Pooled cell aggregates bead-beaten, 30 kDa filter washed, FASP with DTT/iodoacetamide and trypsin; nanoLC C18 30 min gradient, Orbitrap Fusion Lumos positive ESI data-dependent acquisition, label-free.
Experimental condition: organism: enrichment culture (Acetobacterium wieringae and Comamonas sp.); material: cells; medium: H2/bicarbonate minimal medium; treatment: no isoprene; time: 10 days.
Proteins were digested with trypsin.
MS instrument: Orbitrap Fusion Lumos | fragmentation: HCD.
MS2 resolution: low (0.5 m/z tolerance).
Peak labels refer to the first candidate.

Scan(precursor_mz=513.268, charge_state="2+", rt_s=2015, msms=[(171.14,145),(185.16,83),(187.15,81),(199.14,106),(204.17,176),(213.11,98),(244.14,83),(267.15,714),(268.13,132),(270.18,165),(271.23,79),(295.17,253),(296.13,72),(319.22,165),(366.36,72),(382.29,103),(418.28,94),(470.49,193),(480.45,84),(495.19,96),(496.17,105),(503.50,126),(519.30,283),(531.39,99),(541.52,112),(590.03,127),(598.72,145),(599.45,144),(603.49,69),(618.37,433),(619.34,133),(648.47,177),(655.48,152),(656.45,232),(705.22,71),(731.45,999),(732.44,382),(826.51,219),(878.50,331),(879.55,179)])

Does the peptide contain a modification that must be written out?
The answer is no.

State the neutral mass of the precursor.
The value is 1024.521 Da, the product of (m/z − 1.00728) and 2.

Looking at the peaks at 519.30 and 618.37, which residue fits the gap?
A residue mass of 99.07, that of valine (V), matches the observed gap of 99.07.

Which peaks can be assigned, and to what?
519.30,y4
618.37,y5 +V
731.45,y6 +L
366.36,y6^2+
878.50,y7 +F
295.17,b2 +FF
603.49,b5-H2O
267.15,a2
619.34,y5 iso1
732.44,y6 iso1

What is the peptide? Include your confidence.
FFLVNEEK
Estimated confidence: 99%
Runners-up: none found

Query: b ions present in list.
b2.

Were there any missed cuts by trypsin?
There are none.

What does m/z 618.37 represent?
m/z 618.37: y5, the last 5 residues (VNEEK), charge 1+.